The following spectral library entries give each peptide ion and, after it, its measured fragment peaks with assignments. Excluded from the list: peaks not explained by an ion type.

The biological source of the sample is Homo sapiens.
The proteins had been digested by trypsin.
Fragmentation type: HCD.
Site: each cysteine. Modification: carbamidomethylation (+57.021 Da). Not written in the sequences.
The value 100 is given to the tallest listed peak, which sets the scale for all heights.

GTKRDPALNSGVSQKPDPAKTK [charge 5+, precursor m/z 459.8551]
129.102 100 y1-H2O
130.086 5 y1-NH3
131.081 5 a2
141.102 10 int PA-CO
147.113 8 y1
169.097 12 int PA
213.087 6 int DP
216.098 23 int SQ
230.150 7 y2-H2O
248.160 16 y2
263.671 12 y5-H2O²⁺
272.676 48 y5²⁺
279.653 36 b5²⁺
297.192 8 int PAK
363.698 13 b7²⁺
367.208 6 y10³⁺
376.255 7 y3
420.240 16 b8²⁺
442.764 8 y8²⁺
447.292 8 y4
468.748 6 b9-NH3²⁺
477.261 14 b9²⁺
511.772 9 b10-H2O²⁺
520.777 6 b10²⁺
540.283 9 b5-H2O
540.778 12 b11-NH3²⁺
541.271 5 b5-NH3
544.345 24 y5
549.288 17 b11²⁺
550.308 34 y10²⁺
558.299 9 b5
599.842 6 y11²⁺
756.423 19 y7
Confidence: confident